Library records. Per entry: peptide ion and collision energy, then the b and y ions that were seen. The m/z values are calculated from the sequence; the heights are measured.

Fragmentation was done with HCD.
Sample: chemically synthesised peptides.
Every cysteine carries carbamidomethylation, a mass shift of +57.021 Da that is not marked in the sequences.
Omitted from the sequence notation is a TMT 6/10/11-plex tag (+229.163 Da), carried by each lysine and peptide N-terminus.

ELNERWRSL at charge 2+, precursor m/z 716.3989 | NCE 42
(132.1019, 40) <y(1)>
(219.1339, 110) <y(2)>
(359.2128, 739) <b(1)>
(375.2350, 100) <y(3)>
(436.2454, 190) <b(5)^2>
(472.2969, 270) <b(2)>
(480.7541, 100) <y(7)^2>
(537.2961, 140) <y(8)^2>
(561.3143, 160) <y(4)>
(586.3398, 999) <b(3)>
(607.3356, 220) <b(7)^2>
(650.8516, 150) <b(8)^2>
(715.3824, 350) <b(4)>
(717.4155, 100) <y(5)>
(871.4835, 60) <b(5)>
(960.5010, 30) <y(7)>
(1057.5629, 140) <b(6)>

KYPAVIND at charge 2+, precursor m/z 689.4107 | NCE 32
(248.0877, 170) <y(2)>
(361.1718, 50) <y(3)>
(459.7943, 430) <b(4)^2>
(509.3285, 999) <b(5)^2>
(565.8705, 639) <b(6)^2>
(587.4281, 90) <b(1)>
(622.8920, 330) <b(7)^2>
(628.3301, 40) <y(6)>
(750.4915, 80) <b(2)>
(791.3934, 10) <y(7)>
(918.5813, 50) <b(4)>
(1017.6497, 100) <b(5)>
(1130.7338, 40) <b(6)>

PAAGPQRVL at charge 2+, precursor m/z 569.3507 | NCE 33
(132.1019, 50) <y(1)>
(231.1703, 130) <y(2)>
(387.2714, 40) <y(3)>
(398.2601, 260) <b(2)>
(406.2429, 60) <y(8)^2>
(454.2692, 999) <b(7)^2>
(469.2972, 340) <b(3)>
(503.8034, 390) <b(8)^2>
(526.3187, 460) <b(4)>
(612.3828, 40) <y(5)>
(669.4042, 210) <y(6)>
(740.4413, 110) <y(7)>
(751.4300, 100) <b(6)>
(811.4785, 120) <y(8)>

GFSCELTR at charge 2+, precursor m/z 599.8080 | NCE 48
(175.1190, 999) <y(1)>
(276.1666, 150) <y(2)>
(287.1917, 390) <b(1)>
(389.2507, 180) <y(3)>
(434.2601, 350) <b(2)>
(518.2933, 40) <y(4)>
(521.2921, 300) <b(3)>
(678.3239, 20) <y(5)>
(681.3228, 170) <b(4)>
(765.3560, 30) <y(6)>
(810.3654, 110) <b(5)>
(912.4244, 10) <y(7)>

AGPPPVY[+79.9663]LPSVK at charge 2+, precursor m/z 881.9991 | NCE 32
(301.2073, 549) <b(1)>
(358.2288, 999) <b(2)>
(376.2757, 809) <y(1)>
(455.2816, 340) <b(3)>
(475.3441, 340) <y(2)>
(552.3343, 30) <b(4)>
(562.3762, 40) <y(3)>
(606.3356, 80) <y(8)^2>
(654.8619, 370) <y(9)^2>
(659.4290, 819) <y(4)>
(703.3883, 609) <y(10)^2>
(731.8990, 140) <y(11)^2>
(748.4555, 150) <b(6)>
(772.5130, 190) <y(5)>
(991.4852, 150) <b(7)>
(1015.5427, 120) <y(6)>
(1104.5692, 320) <b(8)>
(1211.6638, 200) <y(8)>
(1288.6541, 50) <b(10)>
(1308.7166, 290) <y(9)>
(1387.7224, 80) <b(11)>
(1405.7694, 270) <y(10)>
(1462.7909, 180) <y(11)>

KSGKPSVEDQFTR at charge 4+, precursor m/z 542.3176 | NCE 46
(175.1190, 669) <y(1)>
(276.1666, 130) <y(2)>
(294.2177, 70) <b(1)^2>
(337.7337, 40) <b(2)^2>
(363.5847, 90) <b(4)^3>
(366.2444, 80) <b(3)^2>
(395.9356, 10) <b(5)^3>
(423.2350, 130) <y(3)>
(424.9463, 220) <b(6)^3>
(457.9691, 90) <b(7)^3>
(500.9833, 160) <b(8)^3>
(539.3256, 619) <b(9)^3>
(544.8734, 110) <b(4)^2>
(551.2936, 999) <y(4)>
(582.0118, 50) <b(10)^3>
(587.4281, 90) <b(1)>
(593.3998, 110) <b(5)^2>
(636.9158, 50) <b(6)^2>
(664.7172, 20) <b(12)^3>
(666.3206, 220) <y(5)>
(674.4601, 30) <b(2)>
(686.4500, 30) <b(7)^2>
(718.3907, 10) <y(10)^2>
(746.9015, 20) <y(11)^2>
(750.9713, 30) <b(8)^2>
(790.4175, 60) <y(12)^2>
(795.3632, 130) <y(6)>
(808.4847, 160) <b(9)^2>
(872.5140, 20) <b(10)^2>
(894.4316, 90) <y(7)>
(981.4636, 120) <y(8)>
(1078.5164, 360) <y(9)>
(1579.8278, 10) <y(12)>

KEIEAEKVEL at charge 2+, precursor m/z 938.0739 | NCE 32
(587.4281, 200) <b(1)>
(716.4707, 210) <b(2)>
(717.4708, 270) <y(4)>
(758.4711, 669) <b(7)^2>
(808.0053, 709) <b(8)^2>
(829.5547, 100) <b(3)>
(846.5134, 70) <y(5)>
(872.5266, 999) <b(9)^2>
(917.5505, 200) <y(6)>
(958.5974, 210) <b(4)>
(1029.6345, 70) <b(5)>
(1046.5931, 80) <y(7)>
(1158.6770, 140) <b(6)>
(1159.6771, 150) <y(8)>
(1288.7197, 100) <y(9)>

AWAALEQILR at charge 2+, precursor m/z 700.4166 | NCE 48
(175.1190, 799) <y(1)>
(288.2030, 120) <y(2)>
(301.2073, 699) <b(1)>
(401.2871, 70) <y(3)>
(487.2866, 400) <b(2)>
(529.3456, 230) <y(4)>
(558.3237, 669) <b(3)>
(629.3608, 999) <b(4)>
(658.3882, 50) <y(5)>
(742.4449, 400) <b(5)>
(771.4723, 40) <y(6)>
(842.5094, 70) <y(7)>
(871.4875, 260) <b(6)>
(913.5466, 130) <y(8)>
(999.5461, 80) <b(7)>
(1099.6259, 70) <y(9)>

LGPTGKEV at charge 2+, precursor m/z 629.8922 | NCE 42
(343.2543, 999) <b(1)>
(400.2757, 579) <b(2)>
(430.2580, 30) <y(6)^2>
(458.7687, 30) <y(7)^2>
(506.8314, 90) <b(6)^2>
(571.3527, 170) <b(7)^2>
(598.3762, 140) <b(4)>
(604.3867, 150) <y(3)>
(655.3976, 120) <b(5)>
(661.4082, 410) <y(4)>
(762.4559, 140) <y(5)>
(859.5087, 320) <y(6)>
(916.5301, 939) <y(7)>

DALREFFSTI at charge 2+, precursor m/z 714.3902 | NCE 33
(132.1019, 110) <y(1)>
(233.1496, 390) <y(2)>
(320.1816, 80) <y(3)>
(345.1971, 559) <b(1)>
(407.7346, 280) <b(5)^2>
(416.2343, 100) <b(2)>
(481.2689, 190) <b(6)^2>
(529.3184, 150) <b(3)>
(554.8030, 310) <b(7)^2>
(598.3191, 450) <b(8)^2>
(648.8429, 999) <b(9)^2>
(685.4194, 50) <b(4)>
(899.4622, 60) <y(7)>
(961.5305, 30) <b(6)>
(1012.5462, 50) <y(8)>
(1083.5834, 390) <y(9)>
(1108.5989, 70) <b(7)>
(1195.6309, 50) <b(8)>

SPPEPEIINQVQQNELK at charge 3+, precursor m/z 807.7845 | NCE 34
(317.2022, 250) <b(1)>
(376.2757, 999) <y(1)>
(489.3598, 500) <y(2)>
(618.4024, 166) <y(3)>
(640.3503, 999) <b(4)>
(732.4453, 416) <y(4)>
(860.5039, 333) <y(5)>
(866.4457, 916) <b(6)>
(979.5298, 500) <b(7)>
(988.5625, 500) <y(6)>
(1087.6309, 166) <y(7)>
(1092.6139, 333) <b(8)>
(1329.7324, 83) <y(9)>

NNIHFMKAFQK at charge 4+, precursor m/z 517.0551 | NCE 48
(344.2131, 380) <b(1)>
(354.7032, 120) <b(4)^2>
(376.2757, 220) <y(1)>
(428.2374, 30) <b(5)^2>
(458.2561, 999) <b(2)>
(472.2725, 10) <b(8)^3>
(504.3343, 90) <y(2)>
(540.3525, 30) <y(5)^2>
(571.3401, 350) <b(3)>
(605.8727, 30) <y(6)^2>
(651.4027, 50) <y(3)>
(679.4070, 60) <y(7)^2>
(708.3990, 50) <b(4)>
(722.4398, 50) <y(4)>
(855.4675, 10) <b(5)>

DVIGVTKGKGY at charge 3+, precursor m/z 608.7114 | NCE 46
(182.0812, 20) <y(1)>
(345.1971, 999) <b(1)>
(444.2656, 529) <b(2)>
(556.3474, 60) <y(6)^2>
(557.3496, 270) <b(3)>
(586.3762, 40) <b(7)^2>
(596.3605, 100) <y(3)>
(605.8817, 20) <y(7)^2>
(614.3711, 470) <b(4)>
(634.3923, 50) <y(8)^2>
(653.3820, 260) <y(4)>
(690.9344, 20) <y(9)^2>
(713.4395, 180) <b(5)>
(814.4872, 80) <b(6)>
(1111.6876, 70) <y(6)>
(1267.7775, 40) <y(8)>